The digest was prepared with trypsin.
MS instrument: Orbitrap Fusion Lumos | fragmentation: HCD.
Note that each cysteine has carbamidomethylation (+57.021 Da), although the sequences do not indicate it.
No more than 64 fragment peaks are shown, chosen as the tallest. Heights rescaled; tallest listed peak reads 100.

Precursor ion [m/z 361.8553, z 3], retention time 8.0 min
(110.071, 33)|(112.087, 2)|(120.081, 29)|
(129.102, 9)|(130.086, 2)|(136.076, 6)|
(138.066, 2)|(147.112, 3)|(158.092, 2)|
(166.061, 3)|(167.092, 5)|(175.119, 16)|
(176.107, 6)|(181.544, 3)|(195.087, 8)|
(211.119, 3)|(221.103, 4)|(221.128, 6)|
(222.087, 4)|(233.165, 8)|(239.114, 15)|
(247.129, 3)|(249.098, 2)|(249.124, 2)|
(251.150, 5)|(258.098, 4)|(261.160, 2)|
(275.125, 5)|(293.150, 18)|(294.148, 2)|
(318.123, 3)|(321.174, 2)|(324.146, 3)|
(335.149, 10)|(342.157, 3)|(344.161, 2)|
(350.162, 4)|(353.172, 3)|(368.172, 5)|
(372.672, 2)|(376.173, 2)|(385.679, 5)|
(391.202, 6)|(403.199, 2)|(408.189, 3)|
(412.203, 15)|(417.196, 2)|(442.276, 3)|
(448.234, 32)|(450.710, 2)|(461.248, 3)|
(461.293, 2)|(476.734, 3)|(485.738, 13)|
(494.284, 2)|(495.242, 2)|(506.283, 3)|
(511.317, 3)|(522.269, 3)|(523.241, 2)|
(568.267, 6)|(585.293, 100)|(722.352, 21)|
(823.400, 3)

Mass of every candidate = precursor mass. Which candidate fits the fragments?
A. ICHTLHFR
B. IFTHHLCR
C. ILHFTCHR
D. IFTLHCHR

Answer: B
b and y ions that find a matching peak: 2 for A, 10 for B, 2 for C and 6 for D.

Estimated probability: 0.99
Interpreted peaks:
m/z 175.119: y1 +R
m/z 335.149: y2 +C
m/z 448.234: y3 +L
m/z 585.293: y4 +H
m/z 293.150: y4^2
m/z 722.352: y5 +H
m/z 823.400: y6 +T
m/z 412.203: y6^2
m/z 485.738: y7^2 +F
m/z 261.160: b2 +IF
m/z 158.092: y1-NH3
m/z 318.123: y2-NH3
m/z 568.267: y4-NH3
m/z 403.199: y6-H2O^2
m/z 476.734: y7-H2O^2
m/z 233.165: a2
m/z 211.119: internal-TH-CO
m/z 221.103: internal-TH-H2O
m/z 221.128: internal-FT-CO
m/z 239.114: internal-TH
m/z 247.129: internal-HH-CO
m/z 249.124: internal-FT
m/z 251.150: internal-HL
m/z 275.125: internal-HH
m/z 376.173: internal-THH
m/z 523.241: internal-FTHH
m/z 110.071: immonium H
m/z 112.087: immonium R-NH3
m/z 120.081: immonium F